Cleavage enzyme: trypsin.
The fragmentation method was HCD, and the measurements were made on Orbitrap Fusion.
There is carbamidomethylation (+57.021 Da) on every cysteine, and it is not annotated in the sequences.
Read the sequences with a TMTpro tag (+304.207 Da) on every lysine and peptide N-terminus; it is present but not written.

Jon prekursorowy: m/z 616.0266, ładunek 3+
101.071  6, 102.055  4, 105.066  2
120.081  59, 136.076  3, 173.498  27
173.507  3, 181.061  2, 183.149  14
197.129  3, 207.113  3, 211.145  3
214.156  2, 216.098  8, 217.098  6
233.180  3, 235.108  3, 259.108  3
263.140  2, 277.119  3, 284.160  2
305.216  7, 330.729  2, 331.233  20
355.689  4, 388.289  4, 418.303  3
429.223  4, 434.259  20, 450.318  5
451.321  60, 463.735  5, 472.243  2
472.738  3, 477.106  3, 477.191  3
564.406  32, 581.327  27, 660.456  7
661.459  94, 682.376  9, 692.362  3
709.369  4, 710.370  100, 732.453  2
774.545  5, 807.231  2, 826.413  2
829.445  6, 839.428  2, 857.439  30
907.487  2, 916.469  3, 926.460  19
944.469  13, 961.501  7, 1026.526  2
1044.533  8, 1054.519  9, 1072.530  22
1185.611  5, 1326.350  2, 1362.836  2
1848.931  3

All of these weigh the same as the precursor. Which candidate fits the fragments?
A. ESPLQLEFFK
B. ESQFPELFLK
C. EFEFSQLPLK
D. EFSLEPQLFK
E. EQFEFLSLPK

Answer C: EFEFSQLPLK. The matched b and y ions number 2 for A, 3 for B, 12 for C, 3 for D and 5 for E.

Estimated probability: 0.99
Interpreted peaks:
101.071,imm Q
102.055,imm E
120.081,imm F
183.149,internal-LP-CO
207.113,internal-FS-CO
211.145,internal-LP
216.098,internal-SQ
217.098,internal-FS-H2O
235.108,internal-FS
259.108,internal-FE-H2O
277.119,internal-FE
305.216,whole tag
331.233,y3^2+
434.259,b1
451.321,y1
564.406,y2
581.327,b2
661.459,y3
682.376,a3
692.362,b3-H2O
710.370,b3
774.545,y4
829.445,a4
839.428,b4-H2O
857.439,b4
926.460,b5-H2O
944.469,b5
1044.533,a6
1054.519,b6-H2O
1072.530,b6
1185.611,b7